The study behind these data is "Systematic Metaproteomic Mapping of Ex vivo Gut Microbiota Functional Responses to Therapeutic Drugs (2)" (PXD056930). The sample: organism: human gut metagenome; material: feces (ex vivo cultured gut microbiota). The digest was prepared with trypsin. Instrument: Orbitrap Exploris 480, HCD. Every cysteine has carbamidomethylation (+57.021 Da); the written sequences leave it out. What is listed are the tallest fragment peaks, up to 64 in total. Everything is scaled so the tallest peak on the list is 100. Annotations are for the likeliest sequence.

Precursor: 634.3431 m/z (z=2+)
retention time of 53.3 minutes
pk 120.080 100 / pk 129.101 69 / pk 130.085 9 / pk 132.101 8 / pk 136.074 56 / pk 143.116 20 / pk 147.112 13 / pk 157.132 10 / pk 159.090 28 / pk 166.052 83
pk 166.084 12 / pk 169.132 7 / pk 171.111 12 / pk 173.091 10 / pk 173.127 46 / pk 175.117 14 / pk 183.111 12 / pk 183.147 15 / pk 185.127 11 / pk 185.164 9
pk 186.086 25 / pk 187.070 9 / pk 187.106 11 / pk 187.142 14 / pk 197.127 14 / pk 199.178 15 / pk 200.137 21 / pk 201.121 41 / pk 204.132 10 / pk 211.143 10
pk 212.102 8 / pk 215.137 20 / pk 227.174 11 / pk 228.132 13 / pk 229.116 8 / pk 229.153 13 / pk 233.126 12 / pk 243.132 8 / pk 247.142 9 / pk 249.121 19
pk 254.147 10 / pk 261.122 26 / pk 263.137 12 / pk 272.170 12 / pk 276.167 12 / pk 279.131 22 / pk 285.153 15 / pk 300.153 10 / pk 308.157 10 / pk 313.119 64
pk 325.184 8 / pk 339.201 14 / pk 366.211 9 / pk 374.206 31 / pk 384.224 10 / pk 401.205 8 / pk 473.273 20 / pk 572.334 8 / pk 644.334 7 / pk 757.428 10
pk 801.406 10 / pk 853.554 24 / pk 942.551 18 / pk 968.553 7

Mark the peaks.
y1 166.052, y2 313.119, b2 228.132, b3 285.153, b4 384.224, b6 644.334, y2-CH4SO 249.121, b4-H2O 366.211, a2 200.137, int. GVP 254.147, int. PYI 374.206, int. VPYI 473.273, imm. F 120.080, imm. Y 136.074

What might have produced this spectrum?
QVGVPYIVVFM[Oxidation] - very likely; else VQGVPYIVVFM[Oxidation] - long shot
The order of two neighbouring residues is in doubt.